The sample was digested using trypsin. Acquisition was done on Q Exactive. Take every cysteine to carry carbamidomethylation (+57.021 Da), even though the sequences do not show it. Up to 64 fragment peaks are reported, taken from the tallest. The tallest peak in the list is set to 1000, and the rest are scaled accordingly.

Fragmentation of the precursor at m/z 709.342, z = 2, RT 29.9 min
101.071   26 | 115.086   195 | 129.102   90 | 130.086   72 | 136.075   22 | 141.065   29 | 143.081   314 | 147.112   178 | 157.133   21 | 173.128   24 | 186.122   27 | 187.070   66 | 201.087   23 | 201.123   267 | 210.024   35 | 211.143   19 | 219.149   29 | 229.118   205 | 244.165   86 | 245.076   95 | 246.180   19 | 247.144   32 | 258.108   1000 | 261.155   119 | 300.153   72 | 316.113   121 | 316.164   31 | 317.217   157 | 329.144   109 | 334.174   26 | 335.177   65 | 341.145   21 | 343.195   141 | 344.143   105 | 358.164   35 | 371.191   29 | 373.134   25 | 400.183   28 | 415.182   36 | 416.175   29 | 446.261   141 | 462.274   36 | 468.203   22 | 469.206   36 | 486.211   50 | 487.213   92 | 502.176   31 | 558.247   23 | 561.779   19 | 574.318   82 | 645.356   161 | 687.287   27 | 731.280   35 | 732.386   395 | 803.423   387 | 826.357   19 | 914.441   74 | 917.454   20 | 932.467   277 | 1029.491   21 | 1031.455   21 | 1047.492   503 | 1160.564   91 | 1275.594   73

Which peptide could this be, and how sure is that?
AADLDEASAQEAVK
Match probability: 99%

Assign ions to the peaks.
101.071 → immonium Q
115.086 → a_2+
129.102 → y_1-H2O+
130.086 → y_1-NH3+
143.081 → b_2+
147.112 → y_1+
187.070 → AD internal
201.087 → EA internal
201.123 → DL-CO internal
229.118 → DL internal
245.076 → DE internal
246.180 → y_2+
258.108 → b_3+
300.153 → ADL internal
316.113 → DEA internal
317.217 → y_3+
329.144 → AQE internal
343.195 → a_4+
344.143 → DLD internal
371.191 → b_4+
400.183 → AQEA internal
415.182 → ADLD internal
416.175 → SAQE internal
446.261 → y_4+
468.203 → b_5-H2O+
574.318 → y_5+
645.356 → y_6+
732.386 → y_7+
803.423 → y_8+
826.357 → b_9-H2O+
932.467 → y_9+
1029.491 → y_10-H2O+
1047.492 → y_10+
1275.594 → y_12+

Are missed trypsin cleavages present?
Missed sites: 0.

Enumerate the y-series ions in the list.
y1, y2, y3, y4, y5, y6, y7, y8, y9, y10 and y12.

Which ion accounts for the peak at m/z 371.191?
The peak at m/z 371.191 comes from b_4+, that is, the first 4 residues (AADL), charge 1+.